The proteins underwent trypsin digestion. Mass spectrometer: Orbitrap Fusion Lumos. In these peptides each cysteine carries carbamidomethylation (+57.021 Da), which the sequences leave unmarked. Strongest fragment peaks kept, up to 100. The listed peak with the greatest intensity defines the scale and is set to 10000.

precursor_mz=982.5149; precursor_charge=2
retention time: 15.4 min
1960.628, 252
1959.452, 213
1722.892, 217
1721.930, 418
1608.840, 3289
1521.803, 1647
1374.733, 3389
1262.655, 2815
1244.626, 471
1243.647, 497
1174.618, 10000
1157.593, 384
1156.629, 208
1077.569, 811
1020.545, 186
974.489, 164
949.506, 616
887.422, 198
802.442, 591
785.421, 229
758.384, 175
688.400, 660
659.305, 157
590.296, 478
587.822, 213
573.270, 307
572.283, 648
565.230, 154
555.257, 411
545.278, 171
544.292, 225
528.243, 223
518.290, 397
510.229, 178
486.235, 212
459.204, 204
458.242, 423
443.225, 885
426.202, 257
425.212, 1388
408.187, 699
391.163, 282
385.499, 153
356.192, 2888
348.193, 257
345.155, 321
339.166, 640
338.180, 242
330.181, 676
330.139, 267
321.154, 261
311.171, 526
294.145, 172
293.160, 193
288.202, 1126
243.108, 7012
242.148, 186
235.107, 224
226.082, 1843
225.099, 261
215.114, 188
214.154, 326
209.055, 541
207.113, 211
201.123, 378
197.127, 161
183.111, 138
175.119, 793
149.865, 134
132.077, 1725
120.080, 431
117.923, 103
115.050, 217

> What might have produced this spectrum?
NQISFISPGAFNGLTELR
Conf.: 99%
Next best: n/a

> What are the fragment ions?
1174.618 (y11), 243.108 (b2), 1374.733 (y13), 1608.840 (y15), 356.192 (b3), 226.082 (b2-NH3), 1521.803 (y14), 425.212 (b4-H2O), 288.202 (y2), 443.225 (b4), 1077.569 (y10), 175.119 (y1), 330.181 (int(ISF-H2O)), 688.400 (y6), 572.283 (b5-H2O), 339.166 (b3-NH3), 949.506 (y8), 802.442 (y7), 1243.647 (y12-H2O), 590.296 (b5), 1244.626 (y12-NH3), 120.080 (F immonium), 1721.930 (y16), 518.290 (y4), 1157.593 (y11-NH3), 201.123 (int(IS)), 214.154 (int(QI-CO)), 573.270 (b5-NH3), 225.099 (b2-H2O), 426.202 (b4-NH3), 348.193 (int(ISF)), 338.180 (b3-H2O), 785.421 (y7-NH3), 235.107 (int(SF)), 207.113 (int(SF-CO)), 215.114 (a2), 242.148 (int(QI)), 1020.545 (y9), 183.111 (int(IS-H2O))